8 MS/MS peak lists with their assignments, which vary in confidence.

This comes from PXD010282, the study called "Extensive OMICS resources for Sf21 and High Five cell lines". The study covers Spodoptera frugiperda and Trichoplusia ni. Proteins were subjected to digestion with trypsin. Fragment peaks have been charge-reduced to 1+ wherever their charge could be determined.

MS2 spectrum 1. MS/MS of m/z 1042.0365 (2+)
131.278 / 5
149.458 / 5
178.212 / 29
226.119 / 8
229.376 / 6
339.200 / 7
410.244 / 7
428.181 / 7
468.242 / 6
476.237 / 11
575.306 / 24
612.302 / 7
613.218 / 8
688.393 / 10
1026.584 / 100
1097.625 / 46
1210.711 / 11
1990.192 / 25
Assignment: LEDSPSNEIAPQLIVDDVK via the M+1 peak - fairly confident, 90%
Monoisotopic mass: 2081.0528 Da
Bonds covered: 6 of 18
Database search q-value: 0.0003
Species: Trichoplusia ni
Residues whose order the peaks leave open: L1-E8, P11-L13, D16-K19
Labelled peaks: y9 (1026.584); y10 (1097.625); y5 (575.306); y11 (1210.711); y4 (476.237); y6 (688.393); int. PQ (226.119); int. IAPQ (410.244); int. PSNEIA (612.302); int. PSNE (428.181)

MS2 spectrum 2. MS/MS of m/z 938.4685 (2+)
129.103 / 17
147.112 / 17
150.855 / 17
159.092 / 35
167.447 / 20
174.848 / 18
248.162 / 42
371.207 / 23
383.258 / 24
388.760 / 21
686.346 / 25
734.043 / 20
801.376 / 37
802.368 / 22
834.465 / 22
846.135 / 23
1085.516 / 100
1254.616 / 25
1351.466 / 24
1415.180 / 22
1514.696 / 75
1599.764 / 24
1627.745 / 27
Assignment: RVDSIDDIGNWENITK via the M+1 peak - fairly confident, 90%
Monoisotopic mass: 1873.9170 Da
Bonds covered: 7 of 15
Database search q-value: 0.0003
Species: Trichoplusia ni
Residues whose order the peaks leave open: R1-D3, S4-D6, I8-N10, W11-N13
Labelled peaks: b10 (1085.516); b13 (1514.696); y2 (248.162); b7 (801.376); imm W (159.092); b14 (1627.745); b6 (686.346); b3 (371.207); y1-H2O (129.103); y1 (147.112)

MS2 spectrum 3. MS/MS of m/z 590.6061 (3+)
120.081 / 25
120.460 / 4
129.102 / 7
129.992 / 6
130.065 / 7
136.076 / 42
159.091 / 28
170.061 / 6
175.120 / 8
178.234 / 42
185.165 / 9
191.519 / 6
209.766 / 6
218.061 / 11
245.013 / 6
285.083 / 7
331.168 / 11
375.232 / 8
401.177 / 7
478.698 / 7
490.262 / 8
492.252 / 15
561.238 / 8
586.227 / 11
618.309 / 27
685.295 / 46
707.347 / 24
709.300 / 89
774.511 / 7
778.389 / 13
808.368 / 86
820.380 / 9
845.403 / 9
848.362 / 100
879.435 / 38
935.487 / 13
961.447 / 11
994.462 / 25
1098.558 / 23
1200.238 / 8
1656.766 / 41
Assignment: FDHDAVYIVGC[Carbamidomethyl]MVDK via the M+1 peak - fairly confident, 90%
Monoisotopic mass: 1767.7960 Da
Bonds covered: 6 of 14
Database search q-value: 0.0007
Species: Trichoplusia ni
Residues whose order the peaks leave open: F1-A5, G10-C11, M12-K15
Labelled peaks: b7 (848.362); y6 (709.300); y7 (808.368); b6 (685.295); imm Y (136.076); imm F (120.081); y4 (492.252); b8 (961.447); b5 (586.227); int. GC[Carbamidomethyl] (218.061); y1-H2O (129.102)

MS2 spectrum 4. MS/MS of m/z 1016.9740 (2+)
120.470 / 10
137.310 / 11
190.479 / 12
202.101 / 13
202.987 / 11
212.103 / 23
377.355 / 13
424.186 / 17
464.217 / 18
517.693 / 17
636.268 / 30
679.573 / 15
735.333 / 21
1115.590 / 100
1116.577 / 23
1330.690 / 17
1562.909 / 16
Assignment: NPETMETNPGLIVGDMGEK via the M+1 peak - fairly confident, 90%
Monoisotopic mass: 2030.9289 Da
Bonds covered: 5 of 18
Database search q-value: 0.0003
Species: Trichoplusia ni
Residues whose order the peaks leave open: N1-P2, E3-N8, P9-I12, G14-D15, M16-K19
Labelled peaks: y11 (1115.590); y6 (636.268); b2 (212.103); y7 (735.333); y4 (464.217); b4-H2O (424.186)

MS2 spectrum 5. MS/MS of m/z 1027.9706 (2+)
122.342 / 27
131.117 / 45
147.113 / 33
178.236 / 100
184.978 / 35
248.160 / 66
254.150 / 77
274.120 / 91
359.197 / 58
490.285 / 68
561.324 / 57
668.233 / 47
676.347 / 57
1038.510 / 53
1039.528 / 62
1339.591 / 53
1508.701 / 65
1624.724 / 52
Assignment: IC[Carbamidomethyl]ASNGLN[Deamidated]ADSQFDALETK - leaning, 65%; alternatively IC[Carbamidomethyl]ASN[Deamidated]GLNADSQFDALETK - doubtful, 25%
Species: Trichoplusia ni
Labelled peaks (best match): b2 (274.120); y4 (490.285); y2 (248.160); y3-H2O (359.197); y6 (676.347); y5 (561.324); y9 (1038.510); y12 (1339.591); y1 (147.113)

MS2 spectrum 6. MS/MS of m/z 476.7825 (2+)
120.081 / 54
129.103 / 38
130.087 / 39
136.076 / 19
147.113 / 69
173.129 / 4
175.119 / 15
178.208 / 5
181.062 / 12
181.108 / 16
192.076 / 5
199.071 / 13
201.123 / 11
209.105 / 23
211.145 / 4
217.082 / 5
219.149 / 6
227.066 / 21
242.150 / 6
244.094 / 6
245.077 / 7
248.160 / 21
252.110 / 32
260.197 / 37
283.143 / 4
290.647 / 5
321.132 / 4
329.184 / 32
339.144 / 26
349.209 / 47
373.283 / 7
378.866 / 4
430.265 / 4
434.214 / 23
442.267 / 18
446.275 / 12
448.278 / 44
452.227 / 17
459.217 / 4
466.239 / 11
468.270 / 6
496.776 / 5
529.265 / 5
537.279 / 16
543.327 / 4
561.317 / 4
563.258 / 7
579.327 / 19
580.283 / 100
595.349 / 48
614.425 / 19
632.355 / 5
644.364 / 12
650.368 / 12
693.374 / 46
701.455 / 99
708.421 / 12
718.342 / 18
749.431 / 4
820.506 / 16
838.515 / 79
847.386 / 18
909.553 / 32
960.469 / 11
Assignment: [Carbamyl]-AHSIQIIK - fairly confident, 90%
Monoisotopic mass: 951.5502 Da
Mass error: +0.3 ppm
Bonds covered: 7 of 7
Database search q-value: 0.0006
Residues whose order the peaks leave open: none
Labelled peaks: b5 (580.283); y6 (701.455); y7 (838.515); y1 (147.113); b6 (693.374); y1-NH3 (130.087); y1-H2O (129.103); y2 (260.197); int. SIQ (329.184); b2 (252.110); b3 (339.144); b4-H2O (434.214); y5 (614.425); int. SIQI (442.267); b4 (452.227); y7-H2O (820.506); int. SI (201.123); int. HSIQ (466.239); b5-NH3 (563.258); y3 (373.283); prec-NH3++ (468.270); int. IQ (242.150); b5++ (290.647); int. SI-CO (173.129); b3-H2O (321.132)

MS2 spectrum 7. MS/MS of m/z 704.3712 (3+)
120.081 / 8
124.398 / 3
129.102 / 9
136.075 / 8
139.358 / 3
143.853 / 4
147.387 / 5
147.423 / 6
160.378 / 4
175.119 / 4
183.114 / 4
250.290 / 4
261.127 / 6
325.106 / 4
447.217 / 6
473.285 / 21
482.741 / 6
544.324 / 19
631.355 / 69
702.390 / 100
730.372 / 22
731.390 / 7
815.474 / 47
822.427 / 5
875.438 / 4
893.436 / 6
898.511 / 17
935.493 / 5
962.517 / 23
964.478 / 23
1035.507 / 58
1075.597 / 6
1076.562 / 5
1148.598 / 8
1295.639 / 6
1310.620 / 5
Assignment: KLDTSGQYAALM[Oxidation]LASAGLQR via the M+1 peak - confident, 99%
Monoisotopic mass: 2109.0888 Da
Bonds covered: 11 of 19
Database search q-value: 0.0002
Species: Trichoplusia ni
Residues whose order the peaks leave open: K1-Q7, G17-Q19
Labelled peaks: y7 (702.390); y6 (631.355); b10 (1035.507); y8 (815.474); y9 (962.517); b9 (964.478); b7 (730.372); y4 (473.285); y5 (544.324); y9-CH4SO (898.511); imm Y (136.075); b11 (1148.598); b9++ (482.741); b12 (1295.639); b8++ (447.217); b8 (893.436); y10 (1075.597); int. LM[Oxidation] (261.127); b8-H2O (875.438); y1 (175.119)

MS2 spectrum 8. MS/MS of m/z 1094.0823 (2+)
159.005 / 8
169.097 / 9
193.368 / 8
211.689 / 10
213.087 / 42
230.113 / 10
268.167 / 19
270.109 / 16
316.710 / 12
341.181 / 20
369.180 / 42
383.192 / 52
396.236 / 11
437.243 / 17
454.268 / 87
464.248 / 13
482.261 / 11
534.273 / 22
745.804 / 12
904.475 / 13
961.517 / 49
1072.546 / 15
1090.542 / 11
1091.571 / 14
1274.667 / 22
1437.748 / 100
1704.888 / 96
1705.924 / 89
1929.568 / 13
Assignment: LGPDVPAVYALEGSIAVAGGAMK via the M+1 peak - fairly confident, 90%
Monoisotopic mass: 2185.1453 Da
Bonds covered: 9 of 22
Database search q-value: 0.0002
Species: Trichoplusia ni
Residues whose order the peaks leave open: L1-P3, P6-V8, A10-L11, S14-V17, A18-K23
Labelled peaks: y15 (1437.748); y18 (1704.888); b18-H2O (1705.924); a5 (454.268); b4 (383.192); y11 (961.517); int. GPDV (369.180); int. PD (213.087); y6 (534.273); y14 (1274.667); b3 (268.167); int. GPD (270.109); y12-H2O (1072.546); b5-H2O (464.248); y10 (904.475); b5 (482.261); y12 (1090.542); int. PA (169.097)